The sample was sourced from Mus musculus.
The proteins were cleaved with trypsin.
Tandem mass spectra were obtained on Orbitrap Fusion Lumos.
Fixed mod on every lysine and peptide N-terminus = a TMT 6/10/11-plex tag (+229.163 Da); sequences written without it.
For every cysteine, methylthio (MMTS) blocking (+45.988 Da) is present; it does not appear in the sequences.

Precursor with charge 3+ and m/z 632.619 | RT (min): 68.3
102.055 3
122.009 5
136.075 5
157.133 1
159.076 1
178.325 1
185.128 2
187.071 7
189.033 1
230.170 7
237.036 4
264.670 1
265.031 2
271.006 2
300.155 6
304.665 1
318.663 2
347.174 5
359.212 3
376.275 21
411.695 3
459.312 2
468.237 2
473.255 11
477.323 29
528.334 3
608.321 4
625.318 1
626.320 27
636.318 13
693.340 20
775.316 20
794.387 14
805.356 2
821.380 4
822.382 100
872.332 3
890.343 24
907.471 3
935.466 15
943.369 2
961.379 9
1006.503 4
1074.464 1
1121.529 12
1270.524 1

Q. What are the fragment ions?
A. 376.28 (y1) | 477.32 (y2) | 626.32 (y3) | 775.32 (y4) | 890.34 (y5) | 961.38 (y6) | 1074.46 (y7) | 359.21 (b1) | 473.26 (b2) | 636.32 (b3) | 693.34 (b4) | 822.38 (b5) | 935.47 (b6) | 1006.50 (b7) | 1121.53 (b8) | 1270.52 (b9) | 459.31 (y2-H2O) | 872.33 (y5-H2O) | 943.37 (y6-H2O) | 805.36 (b5-NH3) | 608.32 (a3) | 794.39 (a5) | 907.47 (a6) | 157.13 (LA-CO internal) | 159.08 (GE-CO internal) | 185.13 (LA internal) | 187.07 (GE internal) | 237.04 (DC-CO internal) | 265.03 (DC internal) | 300.16 (GEL internal) | 102.06 (immonium E) | 136.08 (immonium Y) | 230.17 (cleaved tag)

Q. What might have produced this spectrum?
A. ENYGELADCCTK - confident

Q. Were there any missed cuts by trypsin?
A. No missed cleavages.

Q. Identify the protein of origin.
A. Albumin (Alb, P07724), residues 106 to 117.

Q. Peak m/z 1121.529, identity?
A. The ion b8 gives the peak at m/z 1121.529; it corresponds to the first 8 residues (ENYGELAD), charge 1+.